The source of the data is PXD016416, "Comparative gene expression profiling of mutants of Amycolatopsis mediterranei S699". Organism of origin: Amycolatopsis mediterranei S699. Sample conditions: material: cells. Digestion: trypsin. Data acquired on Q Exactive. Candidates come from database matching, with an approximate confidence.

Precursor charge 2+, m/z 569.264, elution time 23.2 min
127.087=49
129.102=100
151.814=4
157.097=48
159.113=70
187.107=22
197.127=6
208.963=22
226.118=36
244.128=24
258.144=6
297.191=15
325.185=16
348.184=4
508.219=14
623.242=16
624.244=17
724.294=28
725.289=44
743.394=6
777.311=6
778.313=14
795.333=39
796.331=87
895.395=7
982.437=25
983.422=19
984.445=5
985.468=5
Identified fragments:
- y3+, 348.18
- y4+, 508.22
- y5+, 623.24
- y6+, 724.29
- y7+, 795.33
- b2+, 157.10
- b3+, 244.13
- y7-H2O+, 777.31
- y7-NH3+, 778.31
- b3-H2O+, 226.12
- b4-H2O+, 325.19
- a2+, 129.10
- internal VS-CO, 159.11
- internal VS, 187.11
- internal SVA, 258.14
Candidate: GVSVATDC(cam)NSK (prob. 99%)
Modifications: carbamidomethylation on C8
Intensity explained: 59%
Backbone bonds with an ion: 7 of 10
Taxon: Amycolatopsis mediterranei
Order taken from the database: G1-V2, N9-K11